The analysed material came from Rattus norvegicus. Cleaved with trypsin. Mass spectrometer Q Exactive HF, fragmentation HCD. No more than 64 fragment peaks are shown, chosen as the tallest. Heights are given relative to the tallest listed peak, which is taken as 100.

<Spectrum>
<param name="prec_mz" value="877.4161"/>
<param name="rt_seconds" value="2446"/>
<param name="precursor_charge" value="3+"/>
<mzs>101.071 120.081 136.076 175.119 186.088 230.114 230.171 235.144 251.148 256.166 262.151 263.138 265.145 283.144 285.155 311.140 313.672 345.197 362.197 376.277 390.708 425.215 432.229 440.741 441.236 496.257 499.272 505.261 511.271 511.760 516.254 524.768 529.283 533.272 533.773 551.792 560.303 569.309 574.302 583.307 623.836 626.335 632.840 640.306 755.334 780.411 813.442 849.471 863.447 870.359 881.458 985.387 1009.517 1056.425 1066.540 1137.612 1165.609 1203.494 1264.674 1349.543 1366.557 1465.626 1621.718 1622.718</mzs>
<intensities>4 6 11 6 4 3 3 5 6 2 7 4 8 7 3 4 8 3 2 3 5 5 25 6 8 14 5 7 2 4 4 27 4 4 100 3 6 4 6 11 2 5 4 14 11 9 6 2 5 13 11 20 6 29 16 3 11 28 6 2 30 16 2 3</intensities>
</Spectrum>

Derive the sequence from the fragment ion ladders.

Precursor (3+) at m/z 877.4161: neutral mass 2629.226 Da.

y series, C-terminal residue first, counted from water plus a proton (19.018):
y1 175.119: +156.101 = R
y2 262.151: +87.032 = S
y3 425.215: +163.064 = Y
y5 640.306: +215.091 = a gap that fits N + T, or Q + S (order open)
y6 755.334: +115.028 = D
y7 870.359: +115.025 = D
y8 985.387: +115.028 = D
y9 1056.425: +71.038 = A
y10 1203.494: +147.069 = F
y11 1366.557: +163.063 = Y
y12 1465.626: +99.069 = V
y(n) 1621.718: +156.092 = a gap that fits R, or G + V (order open)
Subtract the last y ion from the whole peptide (MH+): 1008.52 = a stretch of undetermined residues

Stepping through the b ions from the N-terminus, beginning from a proton (1.007):
b1 345.197: +344.190 = D with the terminal +229.16
b2 432.229: +87.032 = S
b3 529.283: +97.054 = P
b4 626.335: +97.052 = P
b6 780.411: +154.076 = a gap that fits G + P (order open)
b7 881.458: +101.047 = T
b8 1009.517: +128.059 = Q
b9 1066.540: +57.023 = G
b10 1165.609: +99.069 = V
b11 1264.674: +99.065 = V

Partial sequence: [+229.1629]-DSPP<gap 154.076>TQGVVYFADDD<gap 215.091>YSR.

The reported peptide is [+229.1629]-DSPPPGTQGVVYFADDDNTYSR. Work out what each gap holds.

154.076: PG, 154.074 by calculation
215.091: NT, 215.091 by calculation
Peptide mass: 2629.214 Da (calculated).

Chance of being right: 0.99
Identified fragments: 175.119 = y1 +R; 262.151 = y2 +S; 425.215 = y3 +Y; 640.306 = y5 +NT; 755.334 = y6 +D; 870.359 = y7 +D; 985.387 = y8 +D; 1056.425 = y9 +A; 1203.494 = y10 +F; 1366.557 = y11 +Y; 1465.626 = y12 +V; 1621.718 = y14 +GV; 345.197 = b1 +[+229.1629]-D; 432.229 = b2 +S; 529.283 = b3 +P; 626.335 = b4 +P; 780.411 = b6 +PG; 881.458 = b7 +T; 1009.517 = b8 +Q; 1066.540 = b9 +G; 1165.609 = b10 +V; 1264.674 = b11 +V; 1349.543 = y11-NH3; 511.271 = b3-H2O; 863.447 = b7-H2O; 1137.612 = a10; 186.088 = int QG; 230.114 = int TQ; 235.144 = int VY-CO; 256.166 = int GVV; 263.138 = int VY; 283.144 = int YF-CO; 285.155 = int QGV; 311.140 = int YF; 101.071 = Imm-Q; 120.081 = Imm-F; 136.076 = Imm-Y; 230.171 = cleaved tag; 1622.718 = y14 iso1